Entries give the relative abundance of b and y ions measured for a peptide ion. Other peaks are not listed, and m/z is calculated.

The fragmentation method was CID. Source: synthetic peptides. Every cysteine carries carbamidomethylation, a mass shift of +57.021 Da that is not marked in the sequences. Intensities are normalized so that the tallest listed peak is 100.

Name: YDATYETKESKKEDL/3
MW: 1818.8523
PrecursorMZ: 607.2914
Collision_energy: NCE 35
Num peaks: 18
279.098 13 b2
350.135 2 b3
360.200 4 y6^2+
451.182 1 b4
504.266 1 y4
539.293 5 y9^2+
551.240 2 b9^2+
594.756 2 b10^2+
685.346 24 y11^2+
719.393 2 y6
735.870 29 y12^2+
743.288 1 b6
771.388 100 y13^2+
787.373 2 b13^2+
828.902 46 y14^2+
844.886 6 b14^2+
848.436 2 y7
1101.474 1 b9

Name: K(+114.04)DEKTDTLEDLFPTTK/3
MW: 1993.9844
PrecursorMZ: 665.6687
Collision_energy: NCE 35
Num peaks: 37
244.111 4 b3^2+
248.160 6 y2
349.208 4 y3
358.172 11 b2
411.224 3 y7^2+
416.196 10 b6^2+
446.261 88 y4
466.720 13 b7^2+
475.745 2 y8^2+
487.215 10 b3
523.262 62 b8^2+
532.287 6 y9^2+
582.811 3 y10^2+
587.783 54 b9^2+
593.329 100 y5
615.310 8 b4
640.324 7 y11^2+
645.296 88 b10^2+
701.838 99 b11^2+
706.413 39 y6
716.357 4 b5
754.896 2 y13^2+
775.373 67 b12^2+
819.417 10 y14^2+
821.440 86 y7
823.899 9 b13^2+
831.384 12 b6
874.423 8 b14^2+
876.931 8 y15^2+
924.947 10 b15^2+
932.432 26 b7
950.483 76 y8
1045.516 19 b8
1063.567 7 y9
1164.615 1 y10
1174.559 4 b9
1289.586 2 b10

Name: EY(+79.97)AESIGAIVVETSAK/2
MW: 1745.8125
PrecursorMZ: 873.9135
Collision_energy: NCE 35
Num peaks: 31
305.182 2 y3
373.080 5 b2
406.230 4 y4
444.117 3 b3
487.779 1 y10^2+
535.272 15 y5
544.322 2 y11^2+
573.159 8 b4
587.838 1 y12^2+
634.341 28 y6
652.359 9 y13^2+
660.191 4 b5
687.877 4 y14^2+
733.409 50 y7
773.275 17 b6
809.392 6 y15^2+
830.297 8 b7
846.493 39 y8
901.334 4 b8
917.530 10 y9
974.552 100 y10
1014.418 11 b9
1087.636 15 y11
1113.486 8 b10
1174.668 22 y12
1212.555 3 b11
1303.710 5 y13
1341.597 2 b12
1374.747 7 y14
1442.645 1 b13
1600.714 3 b15

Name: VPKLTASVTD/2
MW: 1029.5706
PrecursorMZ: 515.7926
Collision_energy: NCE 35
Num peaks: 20
197.128 9 b2
235.092 49 y2
325.223 7 b3
334.161 5 y3
398.750 9 b8^2+
417.732 18 y8^2+
421.193 7 y4
438.307 11 b4
449.274 49 b9^2+
466.258 75 y9^2+
492.230 11 y5
539.355 15 b5
593.278 5 y6
610.392 16 b6
697.424 18 b7
706.362 7 y7
796.493 100 b8
834.457 15 y8
897.540 9 b9
931.509 15 y9

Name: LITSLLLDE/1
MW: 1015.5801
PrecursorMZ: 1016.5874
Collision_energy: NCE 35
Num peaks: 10
415.255 6 b4
489.255 3 y4
528.339 27 b5
602.340 3 y5
641.423 83 b6
689.372 6 y6
754.507 78 b7
790.419 13 y7
869.534 100 b8
903.503 4 y8

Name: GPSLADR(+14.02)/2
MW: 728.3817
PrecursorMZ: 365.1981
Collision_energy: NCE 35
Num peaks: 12
155.081 37 b2
189.135 11 y1
242.114 18 b3
288.161 13 y5^2+
304.162 21 y2
336.687 38 y6^2+
355.198 43 b4
375.199 100 y3
426.235 8 b5
488.283 34 y4
541.262 4 b6
575.315 62 y5